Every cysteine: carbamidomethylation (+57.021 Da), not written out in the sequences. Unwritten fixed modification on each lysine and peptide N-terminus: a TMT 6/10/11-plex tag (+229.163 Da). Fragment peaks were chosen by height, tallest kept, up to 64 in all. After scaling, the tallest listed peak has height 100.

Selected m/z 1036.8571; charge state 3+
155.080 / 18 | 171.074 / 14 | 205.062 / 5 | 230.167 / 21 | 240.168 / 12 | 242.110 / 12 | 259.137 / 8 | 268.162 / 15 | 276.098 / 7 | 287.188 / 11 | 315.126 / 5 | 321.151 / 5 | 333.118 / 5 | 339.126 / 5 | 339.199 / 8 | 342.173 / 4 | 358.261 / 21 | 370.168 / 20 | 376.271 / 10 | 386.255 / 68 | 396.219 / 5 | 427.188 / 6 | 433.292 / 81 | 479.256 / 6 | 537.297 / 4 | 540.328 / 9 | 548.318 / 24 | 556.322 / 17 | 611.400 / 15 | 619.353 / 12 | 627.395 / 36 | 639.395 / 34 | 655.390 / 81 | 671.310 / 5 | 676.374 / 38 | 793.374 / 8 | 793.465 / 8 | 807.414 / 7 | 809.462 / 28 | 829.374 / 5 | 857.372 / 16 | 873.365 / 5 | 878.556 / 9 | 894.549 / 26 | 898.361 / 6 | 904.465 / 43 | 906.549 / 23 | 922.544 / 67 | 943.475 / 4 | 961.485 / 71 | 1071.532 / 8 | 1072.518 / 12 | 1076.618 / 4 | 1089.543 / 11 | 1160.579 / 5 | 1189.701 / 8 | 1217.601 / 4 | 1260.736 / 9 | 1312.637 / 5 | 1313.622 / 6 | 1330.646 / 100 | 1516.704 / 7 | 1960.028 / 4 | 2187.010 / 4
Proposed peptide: GVP[+15.9949]GVPGIPGLAGM[+15.9949]QGEP[+15.9949]GAQGPMGADGK
Assignment confidence: likely, 70%
Alternatives: -
Neutral mass: 3107.549 Da
Fragment ions: 1330.65 (y12), 433.29 (y2), 655.39 (b5), 961.49 (y8), 386.26 (b2), 922.54 (b8), 904.47 (y7), 676.37 (y5), 627.40 (a5), 809.46 (b7), 894.55 (a8), 548.32 (y3), 358.26 (a2), 230.17 (intact tag), 370.17 (internal P[+15.9949]GAQ), 155.08 (internal PG), 556.32 (b4), 268.16 (internal PGI), 171.07 (internal P[+15.9949]G), 619.35 (y4), 242.11 (internal P[+15.9949]GA), 1072.52 (y9-NH3), 1089.54 (y9), 287.19 (b1), 376.27 (y1), 1260.74 (b12), 1071.53 (y9-H2O), 339.20 (internal PGLA), 1189.70 (b11), 807.41 (y6), 276.10 (internal M[+15.9949]Q), 1516.70 (y14), 1313.62 (y12-NH3), 427.19 (internal P[+15.9949]GAQG), 396.22 (internal PGLAG), 315.13 (internal QGE), 1160.58 (y10), 333.12 (internal GM[+15.9949]Q), 1312.64 (y12-H2O), 205.06 (internal GM[+15.9949]), 1217.60 (y11), 1076.62 (b10), 943.48 (y8-H2O), 537.30 (internal P[+15.9949]GVPGI), 2187.01 (y21)

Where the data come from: The sample is from Nematostella vectensis. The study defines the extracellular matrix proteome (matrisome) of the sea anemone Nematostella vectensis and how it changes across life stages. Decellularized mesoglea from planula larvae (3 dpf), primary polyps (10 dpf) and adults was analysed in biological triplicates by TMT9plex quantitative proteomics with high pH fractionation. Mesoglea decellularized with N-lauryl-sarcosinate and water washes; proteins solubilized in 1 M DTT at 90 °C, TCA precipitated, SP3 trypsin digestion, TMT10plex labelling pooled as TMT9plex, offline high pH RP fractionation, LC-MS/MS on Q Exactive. Conditions of this sample: material: decellularized mesoglea (extracellular matrix). enzyme=trypsin. The mass spectrometer was Q Exactive.